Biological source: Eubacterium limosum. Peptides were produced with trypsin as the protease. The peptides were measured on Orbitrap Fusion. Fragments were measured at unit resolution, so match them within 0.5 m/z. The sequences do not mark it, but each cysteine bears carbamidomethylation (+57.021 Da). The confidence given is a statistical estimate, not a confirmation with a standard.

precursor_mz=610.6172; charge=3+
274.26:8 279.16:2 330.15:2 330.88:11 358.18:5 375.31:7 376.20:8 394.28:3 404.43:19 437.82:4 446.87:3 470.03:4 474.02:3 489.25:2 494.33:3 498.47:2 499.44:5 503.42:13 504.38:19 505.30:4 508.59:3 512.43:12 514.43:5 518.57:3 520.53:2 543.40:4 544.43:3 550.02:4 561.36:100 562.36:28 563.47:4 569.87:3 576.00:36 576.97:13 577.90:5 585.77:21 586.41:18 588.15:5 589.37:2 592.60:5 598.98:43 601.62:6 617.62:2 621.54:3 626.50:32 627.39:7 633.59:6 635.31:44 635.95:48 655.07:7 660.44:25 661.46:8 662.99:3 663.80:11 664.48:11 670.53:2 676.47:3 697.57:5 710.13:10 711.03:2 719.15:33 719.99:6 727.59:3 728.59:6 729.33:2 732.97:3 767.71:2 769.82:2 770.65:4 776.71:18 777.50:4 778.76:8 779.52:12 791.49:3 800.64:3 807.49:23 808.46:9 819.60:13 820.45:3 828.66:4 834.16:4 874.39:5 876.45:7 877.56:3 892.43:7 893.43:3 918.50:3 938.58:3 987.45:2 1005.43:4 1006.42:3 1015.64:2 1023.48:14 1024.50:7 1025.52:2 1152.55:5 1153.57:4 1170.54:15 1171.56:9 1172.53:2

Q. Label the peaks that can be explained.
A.
* 274.26 = y2
* 330.88 = y6(2+)
* 375.31 = y3
* 376.20 = b3-H2O
* 394.28 = b3
* 404.43 = y7(2+)
* 503.42 = b9-H2O(2+)
* 504.38 = y4
* 505.30 = y4 iso1
* 512.43 = b9(2+)
* 561.36 = y5
* 585.77 = b10(2+)
* 626.50 = b11-H2O(2+)
* 660.44 = y6
* 661.46 = y6 iso1
* 663.80 = b12(2+)
* 670.53 = y12(2+)
* 676.47 = b6
* 710.13 = y13-H2O(2+)
* 719.15 = y13(2+)
* 778.76 = b14(2+)
* 807.49 = y7
* 808.46 = y7 iso1
* 819.60 = b15-H2O(2+)
* 874.39 = b8-H2O
* 892.43 = b8
* 893.43 = b8 iso1
* 938.58 = y8
* 1005.43 = b9-H2O
* 1023.48 = b9
* 1024.50 = b9 iso1
* 1152.55 = b10-H2O
* 1153.57 = b10-H2O iso1
* 1170.54 = b10
* 1171.56 = b10 iso1

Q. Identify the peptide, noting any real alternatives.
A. ETYPANDTMFVGETVR
Confidence in the match: firm, 99%

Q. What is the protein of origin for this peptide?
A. 5,10-methylenetetrahydrofolate reductase (B2M23_04860, A0AAC9QST4), residues 107 to 122 (not unique: other genes encoding it, 1).

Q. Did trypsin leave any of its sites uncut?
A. Zero.

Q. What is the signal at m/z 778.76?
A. m/z 778.76 corresponds to b14(2+), i.e. the first 14 residues (ETYPANDTMFVGET), charge 2+.

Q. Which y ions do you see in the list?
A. y2, y3, y4, y5, y6, y7, y8, y12 and y13.